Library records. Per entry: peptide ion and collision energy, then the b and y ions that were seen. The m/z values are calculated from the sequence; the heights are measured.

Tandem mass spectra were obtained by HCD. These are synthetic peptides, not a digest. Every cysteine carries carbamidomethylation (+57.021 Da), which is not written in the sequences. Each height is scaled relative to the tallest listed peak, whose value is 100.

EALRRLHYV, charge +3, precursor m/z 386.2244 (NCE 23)
118.086 : 9 = y1
201.087 : 1 = b2
281.150 : 16 = y2
313.690 : 1 = b5^2
370.232 : 3 = b6^2
438.762 : 100 = b7^2
470.272 : 1 = b4
478.793 : 4 = y7^2
514.312 : 6 = y8^2
520.293 : 53 = b8^2
739.457 : 1 = b6

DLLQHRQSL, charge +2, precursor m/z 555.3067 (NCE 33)
110.071 : 5 = immonium H
132.102 : 4 = y1
219.134 : 5 = y2
229.118 : 84 = b2
252.150 : 1 = y4^2
320.680 : 11 = y5^2
342.202 : 18 = b3
347.193 : 2 = y3
382.214 : 5 = b6^2
384.709 : 15 = y6^2
441.251 : 45 = y7^2
446.243 : 19 = b7^2
470.261 : 2 = b4
489.759 : 16 = b8^2
497.793 : 20 = y8^2
503.294 : 40 = y4
607.320 : 4 = b5
640.353 : 100 = y5
763.421 : 7 = b6
768.411 : 88 = y6
881.495 : 43 = y7
891.480 : 2 = b7
978.512 : 1 = b8

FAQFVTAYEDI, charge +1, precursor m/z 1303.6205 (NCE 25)
132.102 : 2 = y1
219.113 : 11 = b2
347.171 : 92 = b3
376.171 : 10 = y3
494.240 : 81 = b4
539.235 : 17 = y4
593.308 : 100 = b5
610.272 : 6 = y5
694.356 : 61 = b6
711.320 : 59 = y6
765.393 : 91 = b7
810.388 : 22 = y7
928.456 : 70 = b8
957.456 : 11 = y8
1057.499 : 41 = b9
1085.515 : 12 = y9
1172.526 : 26 = b10

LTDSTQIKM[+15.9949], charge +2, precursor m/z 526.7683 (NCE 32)
166.053 : 34 = y1
215.139 : 51 = b2
294.148 : 85 = y2
330.166 : 7 = b3
407.232 : 34 = y3
417.198 : 5 = b4
470.226 : 5 = y8^2
535.291 : 18 = y4
636.339 : 23 = y5
646.304 : 16 = b6
723.371 : 41 = y6
759.388 : 2 = b7
838.398 : 100 = y7
939.445 : 65 = y8

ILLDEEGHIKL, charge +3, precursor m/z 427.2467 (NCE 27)
132.102 : 40 = y1
227.175 : 44 = b2
260.197 : 18 = y2
284.184 : 2 = y5^2
348.706 : 2 = y6^2
373.281 : 7 = y3
413.227 : 8 = y7^2
470.740 : 36 = y8^2
510.340 : 3 = y4
527.282 : 100 = y9^2
567.361 : 15 = y5
583.824 : 35 = y10^2
584.329 : 20 = b5
696.404 : 14 = y6
825.446 : 28 = y7
907.452 : 4 = b8
940.473 : 67 = y8
1053.557 : 7 = y9

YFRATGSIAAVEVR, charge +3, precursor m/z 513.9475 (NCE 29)
175.119 : 11 = y1
251.653 : 13 = y4^2
274.187 : 34 = y2
287.171 : 5 = y5^2
311.139 : 1 = b2
320.166 : 1 = b5^2
322.690 : 7 = y6^2
348.677 : 1 = b6^2
392.193 : 10 = b7^2
403.230 : 52 = y3
448.735 : 9 = b8^2
467.240 : 2 = b3
484.253 : 9 = b9^2
502.298 : 75 = y4
519.772 : 2 = b10^2
538.277 : 2 = b4
573.336 : 100 = y5
615.352 : 3 = y12^2
639.325 : 3 = b5
644.373 : 85 = y6
688.886 : 2 = y13^2
696.346 : 4 = b6
757.457 : 3 = y7
783.378 : 56 = b7
844.489 : 1 = y8
896.462 : 29 = b8
967.500 : 9 = b9
1038.537 : 6 = b10

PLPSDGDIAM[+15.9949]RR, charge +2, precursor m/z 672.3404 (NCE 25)
175.119 : 15 = y1
211.144 : 13 = b2
417.716 : 80 = y7^2
510.256 : 33 = b5
567.272 : 100 = y10^2
567.277 : 100 = b6
623.814 : 7 = y11^2
662.377 : 42 = y5
682.304 : 40 = b7
834.425 : 32 = y7
1133.537 : 11 = y10
1169.562 : 11 = b11